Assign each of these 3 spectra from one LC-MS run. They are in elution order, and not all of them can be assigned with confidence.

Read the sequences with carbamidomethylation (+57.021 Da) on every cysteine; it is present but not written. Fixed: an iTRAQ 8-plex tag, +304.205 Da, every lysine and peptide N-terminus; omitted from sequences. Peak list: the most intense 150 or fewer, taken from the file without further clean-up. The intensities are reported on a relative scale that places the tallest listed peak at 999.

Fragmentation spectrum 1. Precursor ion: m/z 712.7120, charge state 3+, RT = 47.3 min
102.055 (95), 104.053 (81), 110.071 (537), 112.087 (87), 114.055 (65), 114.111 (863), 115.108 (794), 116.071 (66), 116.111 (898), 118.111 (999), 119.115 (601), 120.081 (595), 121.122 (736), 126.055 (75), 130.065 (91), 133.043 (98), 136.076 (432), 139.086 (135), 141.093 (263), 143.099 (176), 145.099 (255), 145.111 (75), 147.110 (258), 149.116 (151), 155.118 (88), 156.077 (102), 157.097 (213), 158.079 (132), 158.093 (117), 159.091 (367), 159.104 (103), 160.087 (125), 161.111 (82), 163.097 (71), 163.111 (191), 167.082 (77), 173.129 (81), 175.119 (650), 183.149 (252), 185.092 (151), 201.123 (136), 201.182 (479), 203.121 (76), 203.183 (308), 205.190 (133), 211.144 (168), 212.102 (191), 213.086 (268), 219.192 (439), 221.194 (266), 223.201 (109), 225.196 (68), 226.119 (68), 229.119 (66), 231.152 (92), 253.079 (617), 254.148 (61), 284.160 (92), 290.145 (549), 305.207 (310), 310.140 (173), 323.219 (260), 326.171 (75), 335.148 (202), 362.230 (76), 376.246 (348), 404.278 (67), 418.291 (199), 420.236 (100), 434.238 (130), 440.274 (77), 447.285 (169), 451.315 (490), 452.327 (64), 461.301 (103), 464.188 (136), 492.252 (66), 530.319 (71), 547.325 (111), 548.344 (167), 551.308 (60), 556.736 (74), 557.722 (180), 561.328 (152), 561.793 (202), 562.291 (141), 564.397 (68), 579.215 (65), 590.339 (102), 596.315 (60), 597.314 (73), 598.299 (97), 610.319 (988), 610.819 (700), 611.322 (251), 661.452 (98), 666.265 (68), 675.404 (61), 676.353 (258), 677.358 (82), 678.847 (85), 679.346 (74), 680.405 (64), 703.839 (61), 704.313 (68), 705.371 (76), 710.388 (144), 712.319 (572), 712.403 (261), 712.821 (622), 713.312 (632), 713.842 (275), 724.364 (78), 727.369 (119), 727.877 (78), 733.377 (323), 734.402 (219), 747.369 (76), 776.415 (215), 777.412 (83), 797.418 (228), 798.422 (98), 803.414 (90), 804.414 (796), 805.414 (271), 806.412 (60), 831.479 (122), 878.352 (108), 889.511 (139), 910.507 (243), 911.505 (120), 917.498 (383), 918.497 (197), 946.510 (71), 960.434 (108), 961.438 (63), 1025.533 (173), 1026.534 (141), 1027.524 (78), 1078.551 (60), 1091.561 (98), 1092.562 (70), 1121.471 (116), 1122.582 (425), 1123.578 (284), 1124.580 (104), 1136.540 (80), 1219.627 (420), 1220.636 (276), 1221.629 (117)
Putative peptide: AANN(deam)GALPPDLSYITSAR
Estimated probability: 99%
Calculated monoisotopic mass: 2135.1166 Da | Bonds covered: 15 of 17 | Protein match: Cytochrome c1, heme protein, mitochondrial (C7M84_004636, A0A3R7QSN8) | Species: Penaeus vannamei | Residues the ladder does not order: T15-A17
Labelled peaks: 118.111 [reporter]; 610.319 [y11++]; 116.111 [reporter]; 114.111 [reporter]; 804.414 [b6]; 115.108 [reporter]; 121.122 [reporter]; 610.819 [y11++ M+1]; 175.119 [y1]; 119.115 [reporter]; 136.076 [imm(Y)]; 1122.582 [y10]; 1219.627 [y11]; 917.498 [b7]; 376.246 [b1]; 733.377 [b5]; 1123.578 [y10 M+1]; 1220.636 [y11 M+1]; 805.414 [b6 M+1]; 676.353 [b4]; 611.322 [y11++ M+2]; 910.507 [y8]; 797.418 [y7]; 776.415 [a6]; 561.793 [y10++]; 918.497 [b7 M+1]; 1025.533 [y9]; 310.140 [internal-PPD]; 447.285 [b2]; 561.328 [b3]; 710.388 [y6]; 1026.534 [y9 M+1]; 562.291 [y10++ M+1]; 434.238 [y4]; 911.505 [y8 M+1]; 158.093 [y1-NH3]; 1221.629 [y11 M+2]; 547.325 [y5]; 1124.580 [y10 M+2]; 798.422 [y7 M+1]; 112.087 [imm(R-NH3)]; 777.412 [a6 M+1]; 677.358 [b4 M+1]; 326.171 [internal-PDL]; 806.412 [b6 M+2]

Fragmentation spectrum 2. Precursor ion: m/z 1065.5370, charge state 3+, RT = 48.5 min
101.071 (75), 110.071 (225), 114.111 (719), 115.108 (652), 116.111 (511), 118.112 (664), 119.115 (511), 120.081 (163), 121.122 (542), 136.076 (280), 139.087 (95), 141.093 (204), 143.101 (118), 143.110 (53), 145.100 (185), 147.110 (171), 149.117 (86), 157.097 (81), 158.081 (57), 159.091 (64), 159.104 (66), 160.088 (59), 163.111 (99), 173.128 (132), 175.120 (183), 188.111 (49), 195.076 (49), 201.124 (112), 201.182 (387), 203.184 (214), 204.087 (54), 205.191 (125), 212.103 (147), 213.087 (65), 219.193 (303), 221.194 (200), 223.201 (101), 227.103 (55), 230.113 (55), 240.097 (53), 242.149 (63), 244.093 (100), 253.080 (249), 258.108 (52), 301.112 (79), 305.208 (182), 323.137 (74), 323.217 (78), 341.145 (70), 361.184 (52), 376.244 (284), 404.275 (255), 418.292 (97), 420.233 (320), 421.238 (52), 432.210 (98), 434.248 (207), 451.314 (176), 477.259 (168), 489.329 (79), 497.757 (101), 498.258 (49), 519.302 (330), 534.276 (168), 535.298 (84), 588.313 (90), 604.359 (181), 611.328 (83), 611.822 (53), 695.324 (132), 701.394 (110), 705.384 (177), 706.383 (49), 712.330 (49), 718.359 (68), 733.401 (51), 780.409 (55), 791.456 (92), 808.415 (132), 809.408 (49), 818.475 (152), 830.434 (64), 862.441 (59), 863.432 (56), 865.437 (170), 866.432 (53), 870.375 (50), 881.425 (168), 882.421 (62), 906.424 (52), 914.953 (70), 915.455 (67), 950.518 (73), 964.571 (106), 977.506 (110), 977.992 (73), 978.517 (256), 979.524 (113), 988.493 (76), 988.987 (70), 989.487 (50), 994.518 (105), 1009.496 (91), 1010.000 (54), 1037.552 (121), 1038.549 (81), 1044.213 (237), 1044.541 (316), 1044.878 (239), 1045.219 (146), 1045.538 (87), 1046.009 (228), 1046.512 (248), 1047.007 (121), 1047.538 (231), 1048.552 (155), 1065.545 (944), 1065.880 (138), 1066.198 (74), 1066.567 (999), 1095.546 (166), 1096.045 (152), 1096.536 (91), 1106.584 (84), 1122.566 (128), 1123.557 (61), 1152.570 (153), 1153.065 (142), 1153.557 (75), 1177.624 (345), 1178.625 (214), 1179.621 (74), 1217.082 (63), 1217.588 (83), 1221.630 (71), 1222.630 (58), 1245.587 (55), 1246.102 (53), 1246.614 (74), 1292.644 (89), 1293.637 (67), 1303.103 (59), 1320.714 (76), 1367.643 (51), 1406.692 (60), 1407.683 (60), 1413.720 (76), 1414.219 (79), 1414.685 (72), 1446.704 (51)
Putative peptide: ALDEEM(ox)KEAFNN(deam)AYLELGGLGER
Estimated probability: 98%
Calculated monoisotopic mass: 3193.6063 Da | Bonds covered: 15 of 22 | Residues the ladder does not order: K7-F10, Y14-L15, G18-L20, G21-E22
Labelled peaks: 1065.545 [precursor+++]; 114.111 [reporter]; 118.112 [reporter]; 115.108 [reporter]; 121.122 [reporter]; 116.111 [reporter]; 119.115 [reporter]; 1177.624 [y11]; 1044.541 [precursor-CH4SO+++ M+1]; 376.244 [b1]; 136.076 [imm(Y)]; 1044.878 [precursor-CH4SO+++ M+2]; 1044.213 [precursor-CH4SO+++]; 1178.625 [y11 M+1]; 175.120 [y1]; 604.359 [b3]; 1045.219 [precursor-CH4SO+++ M+3]; 1065.880 [precursor+++ M+1]; 695.324 [y13-NH3++]; 701.394 [y7]; 1009.496 [b6]; 588.313 [y6]; 1292.644 [y12]; 1106.584 [y10]; 489.329 [b2]; 1179.621 [y11 M+2]; 1293.637 [y12 M+1]; 830.434 [y8]; 1406.692 [y13]; 862.441 [b5]; 361.184 [y3]; 733.401 [b4]

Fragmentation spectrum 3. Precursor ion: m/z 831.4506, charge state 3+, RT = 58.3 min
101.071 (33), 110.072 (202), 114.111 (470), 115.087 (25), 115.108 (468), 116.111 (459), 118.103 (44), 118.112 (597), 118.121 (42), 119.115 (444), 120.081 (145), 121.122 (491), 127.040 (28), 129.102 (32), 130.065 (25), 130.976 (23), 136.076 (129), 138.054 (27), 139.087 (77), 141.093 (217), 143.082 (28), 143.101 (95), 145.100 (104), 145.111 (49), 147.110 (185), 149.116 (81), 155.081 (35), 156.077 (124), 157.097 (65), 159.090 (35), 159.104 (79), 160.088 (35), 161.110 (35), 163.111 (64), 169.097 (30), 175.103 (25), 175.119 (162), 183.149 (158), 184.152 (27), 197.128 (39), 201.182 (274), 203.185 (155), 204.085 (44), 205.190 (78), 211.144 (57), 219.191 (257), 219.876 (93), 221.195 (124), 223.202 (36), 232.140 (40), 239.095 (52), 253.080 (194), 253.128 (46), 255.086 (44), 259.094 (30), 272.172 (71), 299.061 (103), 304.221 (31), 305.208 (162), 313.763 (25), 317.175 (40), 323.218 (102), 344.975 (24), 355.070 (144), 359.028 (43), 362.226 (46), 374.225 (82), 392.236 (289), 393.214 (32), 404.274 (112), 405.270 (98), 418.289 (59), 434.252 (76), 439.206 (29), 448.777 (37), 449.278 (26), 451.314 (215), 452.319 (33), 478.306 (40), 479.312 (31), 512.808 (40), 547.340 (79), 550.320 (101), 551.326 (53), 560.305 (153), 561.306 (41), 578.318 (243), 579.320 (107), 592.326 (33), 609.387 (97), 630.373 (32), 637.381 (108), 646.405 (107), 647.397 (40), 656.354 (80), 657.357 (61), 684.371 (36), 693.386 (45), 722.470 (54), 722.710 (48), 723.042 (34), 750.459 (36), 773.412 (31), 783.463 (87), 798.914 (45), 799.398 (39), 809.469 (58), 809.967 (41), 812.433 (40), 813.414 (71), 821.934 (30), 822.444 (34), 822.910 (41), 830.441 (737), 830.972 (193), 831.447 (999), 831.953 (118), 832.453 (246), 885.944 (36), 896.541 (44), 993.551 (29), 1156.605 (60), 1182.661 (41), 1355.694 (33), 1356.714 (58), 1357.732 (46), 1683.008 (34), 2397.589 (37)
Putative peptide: EIVHIQTGQ(deam)CGNQIGTK
Estimated probability: 45%
Close rivals: EIVHIQTGQCGN(deam)QIGTK (prob. 30%); EIVHIQTGQCGNQ(deam)IGTK (prob. 10%); EIVHIQ(deam)TGQCGNQIGTK (prob. 5%)
Too few site-determining ions to place the modification firmly.
Labelled peaks under the best match: 831.447 [precursor+++]; 118.112 [reporter]; 121.122 [reporter]; 114.111 [reporter]; 115.108 [reporter]; 116.111 [reporter]; 119.115 [reporter]; 392.236 [b4++]; 451.314 [y1]; 110.072 [imm(H)]; 646.405 [b3]; 609.387 [y3]; 783.463 [b4]; 656.354 [b9++]; 547.340 [b2]; 434.252 [b1]; 813.414 [b12-NH3++]; 722.470 [y4]; 798.914 [y12++]; 118.103 [reporter]; 896.541 [b5]; 118.121 [reporter]; 1182.661 [b8]; 512.808 [b6++]; 448.777 [b5++]; 885.944 [b13++]; 452.319 [y1 M+1]; 101.071 [imm(Q)]; 449.278 [b5++ M+1]

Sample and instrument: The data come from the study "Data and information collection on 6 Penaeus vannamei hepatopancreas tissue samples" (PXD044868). Material from Penaeus vannamei was analysed. Sample conditions: material: hepatopancreas; treatment: white spot syndrome virus infection; time: 12 h post infection. Protein cleavage by trypsin. These spectra were measured on Q Exactive HF.